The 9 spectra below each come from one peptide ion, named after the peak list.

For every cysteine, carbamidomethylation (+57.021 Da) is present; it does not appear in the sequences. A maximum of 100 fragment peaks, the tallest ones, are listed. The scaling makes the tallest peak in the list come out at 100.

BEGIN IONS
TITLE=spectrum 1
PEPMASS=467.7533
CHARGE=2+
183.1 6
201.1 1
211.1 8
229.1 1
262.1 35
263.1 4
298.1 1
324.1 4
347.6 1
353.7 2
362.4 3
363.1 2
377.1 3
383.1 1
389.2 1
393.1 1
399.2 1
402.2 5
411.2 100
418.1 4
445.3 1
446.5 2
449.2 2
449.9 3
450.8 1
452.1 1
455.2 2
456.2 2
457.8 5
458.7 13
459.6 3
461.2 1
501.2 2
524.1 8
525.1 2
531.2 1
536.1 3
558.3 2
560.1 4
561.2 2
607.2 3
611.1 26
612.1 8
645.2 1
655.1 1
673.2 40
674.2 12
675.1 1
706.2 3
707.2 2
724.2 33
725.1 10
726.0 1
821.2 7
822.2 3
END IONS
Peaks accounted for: y2 at 262.1, y3 at 377.1, y4 at 524.1, y5 at 611.1, y6 at 724.2, y7 at 821.2, b2 at 211.1, b3 at 324.1, b6 at 673.2, y6-H2O at 706.2, a2 at 183.1, b4 or y7^2 at 411.2, parent-H2O^2 at 458.7, y4 13C at 525.1, y5 13C at 612.1, b6 13C at 674.2, y6 13C at 725.1, y7 13C at 822.2
ID: LPLSFDSR
Posterior probability: 0.99

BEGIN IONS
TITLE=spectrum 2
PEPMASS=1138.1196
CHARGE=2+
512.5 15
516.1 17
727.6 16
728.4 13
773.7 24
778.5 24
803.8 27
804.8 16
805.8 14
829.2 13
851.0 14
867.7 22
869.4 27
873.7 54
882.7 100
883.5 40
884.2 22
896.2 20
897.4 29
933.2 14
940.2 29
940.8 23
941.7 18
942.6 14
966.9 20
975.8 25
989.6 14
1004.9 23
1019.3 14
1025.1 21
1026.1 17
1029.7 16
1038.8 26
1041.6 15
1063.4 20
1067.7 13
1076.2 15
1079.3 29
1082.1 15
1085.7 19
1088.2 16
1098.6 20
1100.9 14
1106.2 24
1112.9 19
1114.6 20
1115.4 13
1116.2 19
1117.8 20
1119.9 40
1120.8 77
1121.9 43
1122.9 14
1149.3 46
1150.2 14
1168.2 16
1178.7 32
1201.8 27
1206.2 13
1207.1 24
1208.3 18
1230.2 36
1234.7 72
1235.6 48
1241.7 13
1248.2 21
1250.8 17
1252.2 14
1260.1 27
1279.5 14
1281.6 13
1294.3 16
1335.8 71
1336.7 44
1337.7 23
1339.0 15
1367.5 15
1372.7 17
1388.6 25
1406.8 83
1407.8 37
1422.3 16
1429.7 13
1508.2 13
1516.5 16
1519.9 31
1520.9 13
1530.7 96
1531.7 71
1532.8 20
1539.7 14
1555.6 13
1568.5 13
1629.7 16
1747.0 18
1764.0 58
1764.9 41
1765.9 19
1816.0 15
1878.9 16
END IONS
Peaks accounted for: y7 at 773.7, y10 at 1120.8, y12 at 1234.7, y13 at 1335.8, y14 at 1406.8, y15 at 1519.9, y17 at 1764.0, y17^2 at 882.7, y18 at 1878.9, y18^2 at 940.2, y19^2 at 975.8, y20^2 at 1025.1, b5 at 512.5, b8 at 869.4, b10 at 1041.6, b11 at 1098.6, y17-NH3 at 1747.0, y10 13C at 1121.9, y12 13C at 1235.6, y13 13C at 1336.7, y14 13C at 1407.8, y15 13C at 1520.9, y17 13C at 1764.9
ID: ILVADPM(+15.99)LATGGTM(+15.99)VATIDLLK
Posterior probability: 0.99

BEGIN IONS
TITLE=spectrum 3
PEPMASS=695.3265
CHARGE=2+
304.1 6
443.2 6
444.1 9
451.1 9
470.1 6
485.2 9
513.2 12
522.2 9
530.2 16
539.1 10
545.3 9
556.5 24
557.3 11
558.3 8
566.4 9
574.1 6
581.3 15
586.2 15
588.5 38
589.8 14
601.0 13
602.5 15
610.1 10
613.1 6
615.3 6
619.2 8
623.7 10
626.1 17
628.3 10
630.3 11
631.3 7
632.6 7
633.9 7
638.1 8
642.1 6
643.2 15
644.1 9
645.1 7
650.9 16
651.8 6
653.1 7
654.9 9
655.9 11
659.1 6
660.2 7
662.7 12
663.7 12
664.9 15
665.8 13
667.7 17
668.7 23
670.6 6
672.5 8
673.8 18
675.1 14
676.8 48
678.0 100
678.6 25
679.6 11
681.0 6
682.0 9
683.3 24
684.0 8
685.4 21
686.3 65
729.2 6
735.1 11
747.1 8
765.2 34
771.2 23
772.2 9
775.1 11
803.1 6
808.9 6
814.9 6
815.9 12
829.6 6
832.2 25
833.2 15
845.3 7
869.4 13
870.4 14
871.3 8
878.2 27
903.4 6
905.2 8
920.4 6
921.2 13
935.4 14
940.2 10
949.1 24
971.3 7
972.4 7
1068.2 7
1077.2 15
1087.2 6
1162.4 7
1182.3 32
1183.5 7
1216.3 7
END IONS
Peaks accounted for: y3 at 485.2, y4 at 586.2, y5 at 643.2, y6 at 771.2, y7 at 870.4, y8 at 971.3, b6 at 619.2, b7 at 747.1, b9 at 905.2, b10 at 1068.2, y2-H2O at 304.1, y5-NH3 at 626.1, b7-H2O at 729.2, parent-H2O^2 at 686.3, y5 13C at 644.1, y6 13C at 772.2, y7 13C at 871.3
ID: SMEATVQGTYFR
Posterior probability: 0.90

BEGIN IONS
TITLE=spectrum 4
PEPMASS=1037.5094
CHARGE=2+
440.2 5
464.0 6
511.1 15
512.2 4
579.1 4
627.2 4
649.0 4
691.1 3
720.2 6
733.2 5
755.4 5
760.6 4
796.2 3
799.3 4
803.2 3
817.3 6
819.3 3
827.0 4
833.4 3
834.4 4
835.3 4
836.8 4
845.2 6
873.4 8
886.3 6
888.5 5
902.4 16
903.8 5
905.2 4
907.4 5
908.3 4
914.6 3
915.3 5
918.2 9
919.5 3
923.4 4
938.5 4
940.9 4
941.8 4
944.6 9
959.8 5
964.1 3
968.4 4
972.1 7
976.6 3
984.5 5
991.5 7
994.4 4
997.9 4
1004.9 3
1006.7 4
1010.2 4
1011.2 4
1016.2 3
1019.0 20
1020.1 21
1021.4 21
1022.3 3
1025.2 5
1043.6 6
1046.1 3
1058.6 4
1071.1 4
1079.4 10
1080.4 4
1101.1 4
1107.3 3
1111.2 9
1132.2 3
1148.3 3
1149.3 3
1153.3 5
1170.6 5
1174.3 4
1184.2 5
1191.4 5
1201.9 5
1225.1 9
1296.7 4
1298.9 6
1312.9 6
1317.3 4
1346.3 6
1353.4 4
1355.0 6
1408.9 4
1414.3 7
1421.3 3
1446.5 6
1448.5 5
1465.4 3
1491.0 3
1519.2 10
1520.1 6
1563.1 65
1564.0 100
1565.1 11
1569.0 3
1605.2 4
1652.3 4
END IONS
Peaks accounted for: y6 at 720.2, y7 at 833.4, y12 at 1448.5, y15^2 at 873.4, y8-H2O at 944.6
ID: LQSLLANGEWELADEETR
Posterior probability: 0.90

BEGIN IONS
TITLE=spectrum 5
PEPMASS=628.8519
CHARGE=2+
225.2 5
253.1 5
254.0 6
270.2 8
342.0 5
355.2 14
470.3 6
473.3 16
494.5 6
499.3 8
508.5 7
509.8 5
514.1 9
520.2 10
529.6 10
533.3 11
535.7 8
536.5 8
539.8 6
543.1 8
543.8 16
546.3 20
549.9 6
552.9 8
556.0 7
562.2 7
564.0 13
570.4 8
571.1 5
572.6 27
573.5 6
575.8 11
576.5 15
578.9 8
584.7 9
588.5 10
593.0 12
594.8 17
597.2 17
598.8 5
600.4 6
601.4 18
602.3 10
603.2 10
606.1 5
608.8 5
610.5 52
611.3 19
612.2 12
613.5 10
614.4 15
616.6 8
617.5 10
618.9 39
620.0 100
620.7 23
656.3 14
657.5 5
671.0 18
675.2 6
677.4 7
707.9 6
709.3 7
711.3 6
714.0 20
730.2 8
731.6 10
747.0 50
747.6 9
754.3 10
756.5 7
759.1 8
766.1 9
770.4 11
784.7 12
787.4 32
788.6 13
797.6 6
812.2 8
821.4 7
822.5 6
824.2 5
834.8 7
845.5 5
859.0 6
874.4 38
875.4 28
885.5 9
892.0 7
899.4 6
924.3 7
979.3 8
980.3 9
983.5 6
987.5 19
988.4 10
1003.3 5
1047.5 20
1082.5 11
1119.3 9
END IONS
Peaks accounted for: y4 at 473.3, y5 at 601.4, y6 at 730.2, y7 at 787.4, y8 at 874.4, y9 at 987.5, y10^2 at 543.8, b5 at 470.3, b7 at 656.3, b11 at 1082.5, y7-NH3 at 770.4, a4 at 355.2, a6 at 499.3, parent-H2O^2 at 620.0, b7 13C at 657.5, y7 13C at 788.6, y9 13C at 988.4
ID: IGVLSGEQGQIR
Posterior probability: 0.99

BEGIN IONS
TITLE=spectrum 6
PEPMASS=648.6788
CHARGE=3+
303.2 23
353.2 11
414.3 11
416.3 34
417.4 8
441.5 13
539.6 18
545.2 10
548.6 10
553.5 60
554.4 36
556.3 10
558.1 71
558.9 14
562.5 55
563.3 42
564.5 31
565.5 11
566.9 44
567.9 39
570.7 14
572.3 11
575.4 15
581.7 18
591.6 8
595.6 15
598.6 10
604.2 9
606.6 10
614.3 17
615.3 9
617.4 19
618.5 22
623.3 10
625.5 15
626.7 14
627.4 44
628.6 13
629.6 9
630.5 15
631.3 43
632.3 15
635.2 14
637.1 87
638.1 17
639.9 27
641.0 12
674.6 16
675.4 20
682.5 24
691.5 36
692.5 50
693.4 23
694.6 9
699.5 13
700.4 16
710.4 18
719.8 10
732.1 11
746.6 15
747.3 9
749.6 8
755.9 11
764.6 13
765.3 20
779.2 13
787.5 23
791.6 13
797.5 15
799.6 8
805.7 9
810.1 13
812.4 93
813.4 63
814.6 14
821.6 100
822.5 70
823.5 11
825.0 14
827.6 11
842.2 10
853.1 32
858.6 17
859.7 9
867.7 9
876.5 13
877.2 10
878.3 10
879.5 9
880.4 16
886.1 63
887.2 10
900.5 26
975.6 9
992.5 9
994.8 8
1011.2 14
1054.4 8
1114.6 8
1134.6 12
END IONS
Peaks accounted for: y2 at 303.2, y3 at 416.3, y5 at 692.5, y9^2 at 566.9, y10^2 at 623.3, b6 at 699.5, b7 at 812.4, b10^2 at 562.5, b12^2 at 691.5, b10-H2O^2 at 553.5, y6 or b14^2 at 821.6, y3 13C at 417.4, y5 13C at 693.4, b7 13C at 813.4
ID: SFVHEVLPTIEEFLQR
Posterior probability: 0.99

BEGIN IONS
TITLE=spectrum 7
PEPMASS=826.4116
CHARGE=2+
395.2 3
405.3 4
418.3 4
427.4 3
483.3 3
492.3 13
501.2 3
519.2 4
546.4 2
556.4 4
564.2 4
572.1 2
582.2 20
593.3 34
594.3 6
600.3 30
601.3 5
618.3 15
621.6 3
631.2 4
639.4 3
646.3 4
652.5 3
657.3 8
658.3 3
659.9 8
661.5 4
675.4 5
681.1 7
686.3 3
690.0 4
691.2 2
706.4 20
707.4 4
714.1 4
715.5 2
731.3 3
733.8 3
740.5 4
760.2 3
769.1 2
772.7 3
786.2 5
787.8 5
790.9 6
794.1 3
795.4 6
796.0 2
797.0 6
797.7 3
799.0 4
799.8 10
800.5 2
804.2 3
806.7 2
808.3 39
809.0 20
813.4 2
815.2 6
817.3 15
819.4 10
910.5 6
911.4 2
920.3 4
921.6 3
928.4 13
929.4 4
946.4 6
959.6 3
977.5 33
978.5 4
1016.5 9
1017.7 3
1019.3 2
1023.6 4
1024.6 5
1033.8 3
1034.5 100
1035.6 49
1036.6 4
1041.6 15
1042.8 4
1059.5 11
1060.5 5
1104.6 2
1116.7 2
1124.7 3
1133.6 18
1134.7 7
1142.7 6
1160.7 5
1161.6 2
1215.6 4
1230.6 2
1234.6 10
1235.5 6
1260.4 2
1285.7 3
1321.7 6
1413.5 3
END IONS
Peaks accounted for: y3 at 405.3, y4 at 492.3, y5 at 593.3, y6 at 706.4, y7 at 819.4, y9 at 977.5, y10 at 1034.5, y11 at 1133.6, y12 at 1234.6, y13 at 1321.7, b6 at 519.2, b7 at 618.3, b8 at 675.4, b11 at 946.4, b12 at 1059.5, y10-H2O at 1016.5, b6-H2O at 501.2, b7-H2O at 600.3, b8-H2O at 657.3, b11-H2O at 928.4, b12-H2O at 1041.6, parent-H2O^2 at 817.3, y5 13C at 594.3, b7-H2O 13C at 601.3, b8-H2O 13C at 658.3, y6 13C at 707.4, b11-H2O 13C at 929.4, y9 13C at 978.5, y10-H2O 13C at 1017.7, y10 13C at 1035.6, b12 13C at 1060.5, y11 13C at 1134.7, y12 13C at 1235.5
ID: DGTGSTVGGTIITSTER
Posterior probability: 0.99

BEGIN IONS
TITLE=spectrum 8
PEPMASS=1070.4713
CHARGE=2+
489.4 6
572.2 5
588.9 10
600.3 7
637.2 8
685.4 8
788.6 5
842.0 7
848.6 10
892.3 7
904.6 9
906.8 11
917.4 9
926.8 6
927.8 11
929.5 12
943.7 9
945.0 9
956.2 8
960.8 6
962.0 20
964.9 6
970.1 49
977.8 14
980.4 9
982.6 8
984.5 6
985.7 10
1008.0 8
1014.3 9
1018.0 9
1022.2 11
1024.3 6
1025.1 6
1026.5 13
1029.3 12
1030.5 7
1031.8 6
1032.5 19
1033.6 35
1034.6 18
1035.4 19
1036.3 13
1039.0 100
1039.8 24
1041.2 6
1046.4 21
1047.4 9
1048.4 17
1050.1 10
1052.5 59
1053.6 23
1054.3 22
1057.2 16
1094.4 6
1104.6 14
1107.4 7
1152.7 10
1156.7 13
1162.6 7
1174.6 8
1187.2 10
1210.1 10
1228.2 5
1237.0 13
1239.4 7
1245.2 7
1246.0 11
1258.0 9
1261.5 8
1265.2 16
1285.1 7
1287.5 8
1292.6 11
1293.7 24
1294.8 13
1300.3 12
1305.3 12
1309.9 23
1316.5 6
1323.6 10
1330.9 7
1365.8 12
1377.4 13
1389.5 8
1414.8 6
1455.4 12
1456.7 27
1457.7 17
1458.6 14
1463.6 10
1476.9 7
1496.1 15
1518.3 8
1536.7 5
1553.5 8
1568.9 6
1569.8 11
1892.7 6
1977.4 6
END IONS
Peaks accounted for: y7 at 788.6, y8 at 917.4, y9 at 1032.5, y11 at 1292.6, y12 at 1455.4, y13 at 1568.9, b6 at 572.2, b7 at 685.4, b8 at 848.6, b13-H2O at 1463.6
ID: SDPNSAIYMEDEEAEVNVK
Posterior probability: 0.90

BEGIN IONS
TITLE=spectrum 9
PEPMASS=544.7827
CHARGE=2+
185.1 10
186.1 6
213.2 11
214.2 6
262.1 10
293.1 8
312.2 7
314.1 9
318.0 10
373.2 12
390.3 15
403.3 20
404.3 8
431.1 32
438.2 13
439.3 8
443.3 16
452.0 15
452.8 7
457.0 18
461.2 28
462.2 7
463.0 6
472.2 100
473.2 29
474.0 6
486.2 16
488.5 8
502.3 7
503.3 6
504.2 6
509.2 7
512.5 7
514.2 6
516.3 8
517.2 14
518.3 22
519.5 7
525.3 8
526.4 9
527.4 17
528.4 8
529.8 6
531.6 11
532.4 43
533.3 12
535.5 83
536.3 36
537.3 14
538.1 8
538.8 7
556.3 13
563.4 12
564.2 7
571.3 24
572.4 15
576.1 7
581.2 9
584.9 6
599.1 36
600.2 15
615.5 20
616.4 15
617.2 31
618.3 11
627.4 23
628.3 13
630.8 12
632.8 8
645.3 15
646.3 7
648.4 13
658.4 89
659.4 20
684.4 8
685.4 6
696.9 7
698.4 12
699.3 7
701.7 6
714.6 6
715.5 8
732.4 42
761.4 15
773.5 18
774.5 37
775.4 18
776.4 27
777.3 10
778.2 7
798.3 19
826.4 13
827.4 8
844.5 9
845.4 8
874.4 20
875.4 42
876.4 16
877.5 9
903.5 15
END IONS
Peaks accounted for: y4 at 472.2, y5 at 571.3, y6 at 658.4, b3 at 318.0, b4 at 431.1, b6 at 617.2, a4 at 403.3, parent-H2O^2 at 535.5, y4 13C at 473.2, b6 13C at 618.3, y6 13C at 659.4
ID: DSDISVPSIR
Posterior probability: 0.98

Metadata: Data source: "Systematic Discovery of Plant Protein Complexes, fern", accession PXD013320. The sample analysed here came from Ceratopteris richardii. Cleaved with trypsin. Instrument for these spectra: Orbitrap Fusion. The fragment scans are low resolution (about ±0.5 m/z).